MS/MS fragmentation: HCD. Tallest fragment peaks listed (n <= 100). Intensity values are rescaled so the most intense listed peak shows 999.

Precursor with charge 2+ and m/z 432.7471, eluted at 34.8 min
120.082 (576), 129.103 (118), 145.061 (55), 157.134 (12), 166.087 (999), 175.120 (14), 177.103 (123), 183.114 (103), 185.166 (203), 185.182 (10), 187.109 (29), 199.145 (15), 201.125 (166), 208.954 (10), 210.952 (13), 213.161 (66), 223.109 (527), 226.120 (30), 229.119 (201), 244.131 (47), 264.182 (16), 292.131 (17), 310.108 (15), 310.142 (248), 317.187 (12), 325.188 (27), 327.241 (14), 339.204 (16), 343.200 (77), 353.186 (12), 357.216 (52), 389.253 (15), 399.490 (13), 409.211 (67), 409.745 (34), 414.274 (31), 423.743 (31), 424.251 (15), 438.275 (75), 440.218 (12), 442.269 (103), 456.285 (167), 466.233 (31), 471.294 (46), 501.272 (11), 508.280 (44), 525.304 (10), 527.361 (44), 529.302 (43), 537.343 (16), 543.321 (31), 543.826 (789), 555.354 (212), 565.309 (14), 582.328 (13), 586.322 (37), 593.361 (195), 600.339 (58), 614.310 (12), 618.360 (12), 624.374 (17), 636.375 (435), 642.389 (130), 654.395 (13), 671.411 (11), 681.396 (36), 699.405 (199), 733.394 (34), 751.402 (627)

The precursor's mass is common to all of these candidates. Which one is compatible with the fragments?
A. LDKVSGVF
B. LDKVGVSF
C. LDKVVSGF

C. Matched b and y ions: 11 for A, 9 for B and 13 for C.

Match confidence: very strong, 99%
Labelled peaks:
  166.087 y1
  223.109 y2
  310.142 y3
  409.211 y4
  508.280 y5
  636.375 y6
  751.402 y7
  229.119 b2
  357.216 b3
  456.285 b4
  555.354 b5
  642.389 b6
  699.405 b7
  292.131 y3-H2O
  618.360 y6-H2O
  733.394 y7-H2O
  339.204 b3-H2O
  438.275 b4-H2O
  537.343 b5-H2O
  624.374 b6-H2O
  681.396 b7-H2O
  201.125 a2
  527.361 a5
  671.411 a7
  423.743 precursor-H2O++
  145.061 int. SG
  187.109 int. VS
  199.145 int. VV
  244.131 int. DK
  327.241 int. KVV
  343.200 int. DKV
  414.274 int. KVVS
  442.269 int. DKVV
  120.082 Imm-F